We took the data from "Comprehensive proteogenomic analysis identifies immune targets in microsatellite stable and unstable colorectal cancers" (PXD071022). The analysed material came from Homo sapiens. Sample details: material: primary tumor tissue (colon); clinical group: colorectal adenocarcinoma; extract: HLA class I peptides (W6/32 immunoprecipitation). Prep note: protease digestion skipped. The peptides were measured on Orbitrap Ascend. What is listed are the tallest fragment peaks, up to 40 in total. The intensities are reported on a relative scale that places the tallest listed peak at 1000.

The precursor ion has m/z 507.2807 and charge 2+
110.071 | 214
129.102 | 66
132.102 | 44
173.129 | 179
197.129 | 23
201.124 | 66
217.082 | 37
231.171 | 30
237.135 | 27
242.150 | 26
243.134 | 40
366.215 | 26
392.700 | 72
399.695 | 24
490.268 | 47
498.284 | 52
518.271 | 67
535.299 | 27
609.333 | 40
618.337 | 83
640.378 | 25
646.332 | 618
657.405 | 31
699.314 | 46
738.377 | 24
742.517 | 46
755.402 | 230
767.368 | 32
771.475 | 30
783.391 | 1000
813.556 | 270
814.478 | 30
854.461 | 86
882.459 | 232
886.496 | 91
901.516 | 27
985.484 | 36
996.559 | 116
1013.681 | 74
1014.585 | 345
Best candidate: RDFVQHVL - 95%
Monoisotopic mass: 1012.5454 Da; Cleavages seen: 4 of 7; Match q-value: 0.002; Protein match: Beta-1,3-galactosyl-O-glycosyl-glycoprotein beta-1,6-N-acetylglucosaminyltransferase 3 (GCNT3, O95395); Location: 303-310; Taxon: Homo sapiens; Residues the ladder does not order: R1-V4
Interpreted peaks: y1 132.102, y2 231.171, b4 518.271, b5 646.332, b6 783.391, b7 882.459, a5 618.337, a7 854.461, int(HV) 237.135, immonium H 110.071